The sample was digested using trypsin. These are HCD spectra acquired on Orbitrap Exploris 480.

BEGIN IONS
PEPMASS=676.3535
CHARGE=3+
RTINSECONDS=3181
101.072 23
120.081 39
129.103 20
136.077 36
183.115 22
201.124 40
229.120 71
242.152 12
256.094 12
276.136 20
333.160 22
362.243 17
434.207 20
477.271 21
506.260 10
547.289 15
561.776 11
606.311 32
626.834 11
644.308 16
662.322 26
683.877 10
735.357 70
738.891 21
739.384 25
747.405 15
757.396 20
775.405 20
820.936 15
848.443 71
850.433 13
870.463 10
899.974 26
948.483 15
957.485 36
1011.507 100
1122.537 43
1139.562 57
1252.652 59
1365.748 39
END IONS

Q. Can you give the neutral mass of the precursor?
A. Neutral mass = 3 × (m/z − 1.00728) = 2026.039 Da.

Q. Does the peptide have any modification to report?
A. No modification to report.

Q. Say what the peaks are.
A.
y3 362.243
y4 477.271
y5 606.311
y6 735.357
y7 848.443
y8 1011.507
y8^2+ 506.260
y9 1139.562
y10 1252.652
y10^2+ 626.834
y11 1365.748
y12^2+ 747.405
y13^2+ 820.936
y15^2+ 899.974
y16^2+ 957.485
b2 229.120
b6 662.322
b7 775.405
y1-H2O 129.103
y9-NH3 1122.537
y9-NH3^2+ 561.776
y12-NH3^2+ 738.891
y16-H2O^2+ 948.483
b6-H2O 644.308
b7-H2O 757.396
a2 201.124
int. QL 242.152
int. FQ 276.136
int. GFQ 333.160
int. TGFQ 434.207
imm(Q) 101.072
imm(F) 120.081
imm(Y) 136.077

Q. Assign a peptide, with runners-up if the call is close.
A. LDTGFQLLQYLEEDSKK, 99%

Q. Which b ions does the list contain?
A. b2, b6 and b7.

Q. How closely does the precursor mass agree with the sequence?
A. A theoretical m/z of 676.3492 puts the error at +6.3 ppm.